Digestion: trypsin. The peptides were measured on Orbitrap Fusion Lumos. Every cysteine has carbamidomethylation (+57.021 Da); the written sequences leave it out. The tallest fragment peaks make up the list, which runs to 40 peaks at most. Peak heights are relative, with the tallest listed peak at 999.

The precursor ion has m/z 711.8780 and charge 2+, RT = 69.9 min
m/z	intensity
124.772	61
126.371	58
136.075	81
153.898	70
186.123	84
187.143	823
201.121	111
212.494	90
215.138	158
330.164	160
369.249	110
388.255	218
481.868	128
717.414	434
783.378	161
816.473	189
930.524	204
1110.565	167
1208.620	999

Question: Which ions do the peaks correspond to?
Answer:
1208.620  y11
187.143  a2
717.414  y7
388.255  y4
930.524  y9
816.473  y8
330.164  b3
215.138  b2
201.121  internal SL
136.075  immonium Y

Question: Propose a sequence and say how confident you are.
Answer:
1. TIDYNVSLEGALK	confident, 99%

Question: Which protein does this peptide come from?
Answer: Glutamine--fructose-6-phosphate aminotransferase [isomerizing] (glmS, P64227), residues 470 to 482.

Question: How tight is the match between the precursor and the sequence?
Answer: Theory gives m/z 711.8774; the error is then +0.9 ppm.

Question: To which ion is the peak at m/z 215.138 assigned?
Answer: What appears at m/z 215.138 is b2, namely the first 2 residues (TI), charge 1+.